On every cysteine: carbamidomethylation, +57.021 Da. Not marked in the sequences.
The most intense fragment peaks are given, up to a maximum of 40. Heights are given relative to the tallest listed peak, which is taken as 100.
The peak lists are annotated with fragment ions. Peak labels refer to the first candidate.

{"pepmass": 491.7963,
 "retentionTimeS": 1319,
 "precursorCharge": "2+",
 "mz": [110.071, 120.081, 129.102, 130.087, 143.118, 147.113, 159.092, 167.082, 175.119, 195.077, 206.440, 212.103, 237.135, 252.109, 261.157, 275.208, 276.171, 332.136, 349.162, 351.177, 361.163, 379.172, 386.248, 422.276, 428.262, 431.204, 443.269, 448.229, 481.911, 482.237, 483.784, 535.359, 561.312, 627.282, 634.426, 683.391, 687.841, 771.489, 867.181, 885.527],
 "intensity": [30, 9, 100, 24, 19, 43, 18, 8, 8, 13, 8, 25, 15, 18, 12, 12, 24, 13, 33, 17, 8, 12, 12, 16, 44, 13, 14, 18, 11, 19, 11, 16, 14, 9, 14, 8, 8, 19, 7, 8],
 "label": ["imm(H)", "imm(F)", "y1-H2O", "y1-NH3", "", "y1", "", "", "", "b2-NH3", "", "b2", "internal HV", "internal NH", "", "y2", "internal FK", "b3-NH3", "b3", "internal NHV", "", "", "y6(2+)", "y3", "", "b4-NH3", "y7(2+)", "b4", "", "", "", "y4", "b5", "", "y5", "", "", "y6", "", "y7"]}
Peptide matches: {"PNHVIFKK": "99%"}
Monoisotopic mass: 981.5760 Da
Precursor mass error: +2.1 ppm
Share of listed intensity explained: 71%
Protein match: S-arrestin (SAG, P10523)
Protein positions: 12-19
Order not shown by the fragments: none

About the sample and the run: Sample from Homo sapiens. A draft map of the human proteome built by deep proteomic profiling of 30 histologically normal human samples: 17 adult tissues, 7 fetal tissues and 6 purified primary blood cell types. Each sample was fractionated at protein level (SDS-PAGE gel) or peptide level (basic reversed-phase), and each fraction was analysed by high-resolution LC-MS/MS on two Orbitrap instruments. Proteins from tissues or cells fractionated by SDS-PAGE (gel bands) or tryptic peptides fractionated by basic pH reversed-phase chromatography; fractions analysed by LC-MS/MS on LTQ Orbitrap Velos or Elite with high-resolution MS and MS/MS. Method used for fragmentation: HCD.